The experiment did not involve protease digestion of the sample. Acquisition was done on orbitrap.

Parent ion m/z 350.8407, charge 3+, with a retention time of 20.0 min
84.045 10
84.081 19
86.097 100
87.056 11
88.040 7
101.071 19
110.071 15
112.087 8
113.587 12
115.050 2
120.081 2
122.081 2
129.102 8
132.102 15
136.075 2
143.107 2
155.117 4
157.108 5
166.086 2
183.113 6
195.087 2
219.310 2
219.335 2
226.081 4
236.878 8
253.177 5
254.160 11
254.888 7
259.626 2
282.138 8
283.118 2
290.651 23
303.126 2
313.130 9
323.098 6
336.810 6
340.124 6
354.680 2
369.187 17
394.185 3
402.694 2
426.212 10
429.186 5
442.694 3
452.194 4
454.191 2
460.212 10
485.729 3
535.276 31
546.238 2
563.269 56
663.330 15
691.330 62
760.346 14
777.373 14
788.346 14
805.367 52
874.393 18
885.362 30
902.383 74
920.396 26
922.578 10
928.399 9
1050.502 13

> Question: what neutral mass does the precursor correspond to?
M = (m/z − 1.00728) × 3 = 1049.500 Da.

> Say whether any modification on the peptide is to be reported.
Negative.

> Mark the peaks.
132.102 is y1 | 254.160 is b2 | 369.187 is b3 | 426.212 is b4 | 563.269 is b5 | 282.138 is b5 2+ | 691.330 is b6 | 805.367 is b7 | 460.212 is b8 2+ | 546.238 is b5-NH3 | 788.346 is b7-NH3 | 394.185 is b7-H2O 2+ | 902.383 is b8-NH3 | 535.276 is a5 | 663.330 is a6 | 777.373 is a7 | 1050.502 is precursor | 195.087 is internal GH | 84.045 is Q-NH3 immonium | 86.097 is L/I immonium | 87.056 is N immonium | 88.040 is D immonium | 101.071 is Q immonium | 110.071 is H immonium | 112.087 is R-NH3 immonium

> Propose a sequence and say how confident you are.
RPDGHQNNL
Estimated confidence: high

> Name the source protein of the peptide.
Importin subunit beta-1 (KPNB1, Q14974), residues 516 to 524.